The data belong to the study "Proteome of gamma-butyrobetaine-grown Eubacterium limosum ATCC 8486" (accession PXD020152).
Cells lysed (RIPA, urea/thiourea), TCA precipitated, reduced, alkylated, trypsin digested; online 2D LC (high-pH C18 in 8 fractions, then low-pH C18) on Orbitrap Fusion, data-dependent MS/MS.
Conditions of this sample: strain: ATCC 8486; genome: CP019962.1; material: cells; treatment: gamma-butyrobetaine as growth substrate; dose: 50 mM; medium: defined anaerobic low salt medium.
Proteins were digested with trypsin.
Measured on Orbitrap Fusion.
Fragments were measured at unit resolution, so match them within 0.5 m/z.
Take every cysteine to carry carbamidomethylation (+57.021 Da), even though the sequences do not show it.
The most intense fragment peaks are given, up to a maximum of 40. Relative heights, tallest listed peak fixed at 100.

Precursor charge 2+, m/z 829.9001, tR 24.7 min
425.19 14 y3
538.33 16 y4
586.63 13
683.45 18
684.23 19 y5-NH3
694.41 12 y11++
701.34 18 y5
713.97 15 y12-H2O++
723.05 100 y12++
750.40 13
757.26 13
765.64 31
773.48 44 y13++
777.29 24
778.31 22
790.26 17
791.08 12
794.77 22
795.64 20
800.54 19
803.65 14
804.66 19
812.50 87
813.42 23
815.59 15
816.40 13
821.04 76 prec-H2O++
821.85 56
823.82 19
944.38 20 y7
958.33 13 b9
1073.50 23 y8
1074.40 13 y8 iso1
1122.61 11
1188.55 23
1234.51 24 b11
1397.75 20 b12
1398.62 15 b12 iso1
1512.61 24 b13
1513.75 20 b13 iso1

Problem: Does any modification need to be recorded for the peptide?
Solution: No modifications to list.

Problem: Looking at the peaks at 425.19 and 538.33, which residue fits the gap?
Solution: They sit 113.14 apart, and that matches leucine or isoleucine (L/I) (residue mass 113.08).

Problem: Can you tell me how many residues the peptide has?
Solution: Length: 14 residues.

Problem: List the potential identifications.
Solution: LTGAENEDKYLYDK
Confidence: 0.99

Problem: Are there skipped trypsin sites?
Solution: Cleavage did not occur after K9; the total is 1.

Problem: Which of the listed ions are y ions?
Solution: y3, y4, y5, y7, y8, y11, y12 and y13.

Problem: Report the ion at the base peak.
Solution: m/z 723.05 is labelled y12++, which refers to the last 12 residues (GAENEDKYLYDK), charge 2+.

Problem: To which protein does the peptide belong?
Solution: Pyridine nucleotide-disulfide oxidoreductase (B2M23_03330, A0AAC9W216), residues 120 to 133; number of other genes with the same peptide: 2.